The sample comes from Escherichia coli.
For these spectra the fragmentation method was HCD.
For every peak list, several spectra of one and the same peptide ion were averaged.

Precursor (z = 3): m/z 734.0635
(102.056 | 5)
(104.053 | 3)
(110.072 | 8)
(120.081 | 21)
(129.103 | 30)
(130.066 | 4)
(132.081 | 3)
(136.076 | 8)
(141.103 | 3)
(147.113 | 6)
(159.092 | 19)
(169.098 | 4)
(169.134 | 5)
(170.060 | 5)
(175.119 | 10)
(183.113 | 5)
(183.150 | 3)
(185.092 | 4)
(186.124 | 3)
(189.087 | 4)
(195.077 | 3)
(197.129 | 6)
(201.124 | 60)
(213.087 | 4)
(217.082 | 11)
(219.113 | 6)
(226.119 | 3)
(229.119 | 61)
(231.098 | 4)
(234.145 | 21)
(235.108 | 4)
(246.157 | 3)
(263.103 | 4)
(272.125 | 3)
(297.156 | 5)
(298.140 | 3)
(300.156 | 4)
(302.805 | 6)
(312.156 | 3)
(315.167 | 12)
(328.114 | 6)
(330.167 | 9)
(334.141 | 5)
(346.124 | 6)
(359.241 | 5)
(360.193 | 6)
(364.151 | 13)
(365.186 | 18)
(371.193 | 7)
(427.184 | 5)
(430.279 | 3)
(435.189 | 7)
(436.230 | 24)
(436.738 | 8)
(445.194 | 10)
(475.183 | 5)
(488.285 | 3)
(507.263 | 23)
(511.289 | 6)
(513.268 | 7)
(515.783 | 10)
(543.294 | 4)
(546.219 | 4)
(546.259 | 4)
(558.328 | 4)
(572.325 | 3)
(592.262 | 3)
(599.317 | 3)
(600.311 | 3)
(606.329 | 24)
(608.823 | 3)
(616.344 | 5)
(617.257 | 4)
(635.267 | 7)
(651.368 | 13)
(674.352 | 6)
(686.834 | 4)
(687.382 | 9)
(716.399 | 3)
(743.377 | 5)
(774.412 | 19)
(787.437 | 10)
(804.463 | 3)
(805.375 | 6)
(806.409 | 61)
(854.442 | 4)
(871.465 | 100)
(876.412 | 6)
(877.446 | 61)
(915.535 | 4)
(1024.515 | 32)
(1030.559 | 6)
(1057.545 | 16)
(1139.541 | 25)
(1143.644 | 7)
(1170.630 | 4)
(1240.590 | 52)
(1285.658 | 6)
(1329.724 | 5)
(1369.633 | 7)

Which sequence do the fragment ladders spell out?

A neutral mass of 2199.169 Da follows from the precursor at m/z 734.0635 with charge 3+.

Starting from water plus a proton (19.018), the y series reads from the C-terminus:
y1 175.119: +156.101 = R
y2 246.157: +71.038 = A
y3 359.241: +113.084 = L/I
y4 488.285: +129.044 = E
y5 616.344: +128.059 = Q
y6 687.382: +71.038 = A
y7 774.412: +87.030 = S
y8 871.465: +97.053 = P
y9 1057.545: +186.080 = W
y10 1170.630: +113.085 = L/I
y11 1285.658: +115.028 = D
The whole peptide (MH+) lies 914.52 above the last y ion, matching residues left unassigned

Starting from a proton (1.007), the b series reads from the N-terminus:
b2 186.124: +185.117 = a gap (could be G + K, in either order)
b3 315.167: +129.043 = E
b5 511.289: +196.122 = a gap (could be P + V, in either order)
b6 674.352: +163.063 = Y
b7 787.437: +113.085 = L/I
b8 915.535: +128.098 = K
b9 1030.559: +115.024 = D
b10 1143.644: +113.085 = L/I
b11 1329.724: +186.080 = W

Combined: {185.117}E{196.122}YLKDLWPSAQELAR. These steps give only the mass of each gap. Each L may be isoleucine.

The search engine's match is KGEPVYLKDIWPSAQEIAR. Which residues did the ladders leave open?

The gap of 185.117 is KG, calculated 185.116.
The gap of 196.122 is PV, calculated 196.121.
Its calculated mass is 2199.169 Da, and the precursor gives 2199.169.

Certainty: firm
Annotated peaks:
m/z 102.056: imm. E
m/z 136.076: imm. Y
m/z 159.092: imm. W
m/z 169.098: b2-NH3
m/z 175.119: y1
m/z 186.124: b2
m/z 246.157: y2
m/z 297.156: b3-H2O
m/z 298.140: b3-NH3
m/z 315.167: b3
m/z 359.241: y3
m/z 360.193: internal PVY
m/z 371.193: internal QEI
m/z 488.285: y4
m/z 511.289: b5
m/z 515.783: b9++
m/z 543.294: internal KDIW
m/z 572.325: b10++
m/z 599.317: y5-NH3
m/z 616.344: y5
m/z 674.352: b6
m/z 687.382: y6
m/z 716.399: internal PVYLKD
m/z 774.412: y7
m/z 787.437: b7
m/z 854.442: y8-NH3
m/z 871.465: y8
m/z 915.535: b8
m/z 1030.559: b9
m/z 1057.545: y9
m/z 1143.644: b10
m/z 1170.630: y10
m/z 1285.658: y11
m/z 1329.724: b11